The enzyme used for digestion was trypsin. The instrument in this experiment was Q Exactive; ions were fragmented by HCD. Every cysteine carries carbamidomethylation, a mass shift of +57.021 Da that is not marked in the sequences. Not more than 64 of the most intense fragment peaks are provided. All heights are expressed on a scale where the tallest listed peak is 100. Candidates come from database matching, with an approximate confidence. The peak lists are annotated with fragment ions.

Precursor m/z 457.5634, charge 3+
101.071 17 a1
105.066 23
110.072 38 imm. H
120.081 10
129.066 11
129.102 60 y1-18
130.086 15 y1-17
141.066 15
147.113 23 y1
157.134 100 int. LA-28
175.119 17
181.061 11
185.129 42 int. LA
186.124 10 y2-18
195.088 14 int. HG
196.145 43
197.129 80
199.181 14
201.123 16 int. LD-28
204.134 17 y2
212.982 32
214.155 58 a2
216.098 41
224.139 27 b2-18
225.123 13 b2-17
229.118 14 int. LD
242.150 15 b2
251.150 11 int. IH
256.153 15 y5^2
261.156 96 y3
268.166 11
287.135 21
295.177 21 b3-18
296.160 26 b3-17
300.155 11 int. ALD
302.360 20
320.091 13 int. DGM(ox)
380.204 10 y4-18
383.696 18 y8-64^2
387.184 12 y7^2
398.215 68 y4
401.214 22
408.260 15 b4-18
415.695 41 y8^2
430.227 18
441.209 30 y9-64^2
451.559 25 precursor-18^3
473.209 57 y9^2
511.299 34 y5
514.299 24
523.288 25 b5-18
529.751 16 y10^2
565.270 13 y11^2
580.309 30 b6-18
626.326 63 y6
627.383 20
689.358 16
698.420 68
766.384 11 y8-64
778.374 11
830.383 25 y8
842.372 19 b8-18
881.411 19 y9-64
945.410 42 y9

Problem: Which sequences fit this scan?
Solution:
1) QLALDGM(ox)DIHGGK	99%

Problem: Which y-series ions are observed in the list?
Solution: y1, y2, y3, y4, y5, y6, y7, y8, y9, y10 and y11.

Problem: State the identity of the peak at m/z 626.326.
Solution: m/z 626.326: y6, the last 6 residues (DIHGGK), charge 1+.

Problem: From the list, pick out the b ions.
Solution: b2.

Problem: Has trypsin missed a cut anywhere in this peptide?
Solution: There are none.